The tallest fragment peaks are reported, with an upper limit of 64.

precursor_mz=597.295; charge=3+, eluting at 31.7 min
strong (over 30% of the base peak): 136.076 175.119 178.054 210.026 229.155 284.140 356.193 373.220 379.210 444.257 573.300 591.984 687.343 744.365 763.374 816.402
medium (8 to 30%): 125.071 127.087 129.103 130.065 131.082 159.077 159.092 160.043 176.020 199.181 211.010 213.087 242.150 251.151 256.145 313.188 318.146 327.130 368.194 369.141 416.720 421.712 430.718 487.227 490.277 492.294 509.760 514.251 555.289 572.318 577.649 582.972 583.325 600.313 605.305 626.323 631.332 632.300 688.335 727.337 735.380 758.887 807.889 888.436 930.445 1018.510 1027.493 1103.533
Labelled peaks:
175.119: y_1
373.220: y_3
444.257: y_4
573.300: y_5
687.343: y_6
744.365: y_7
930.445: y_8
1027.493: y_9
514.251: y_9++
758.887: y_13++
816.402: y_14++
159.077: b_2
487.227: b_5
600.313: b_6
763.374: b_7
430.718: b_8++
1103.533: b_10
356.193: y_3-NH3
555.289: y_5-H2O
727.337: y_7-NH3
807.889: y_14-NH3++
421.712: b_8-H2O++
131.082: a_2
572.318: a_6
735.380: a_7
256.145: PW-CO internal
284.140: PW internal
490.277: GRIY internal
136.076: imm Y
159.092: imm W
Peptide call: GTDGRIYPWGNEAPTR (very high)
Elemental formula: C78H116N24O25
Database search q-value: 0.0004

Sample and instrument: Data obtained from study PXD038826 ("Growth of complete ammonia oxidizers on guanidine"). Sample species: Candidatus Nitrospira inopinata. Digestion protease: trypsin. Tandem mass spectra were obtained on Q Exactive HF by means of HCD fragmentation.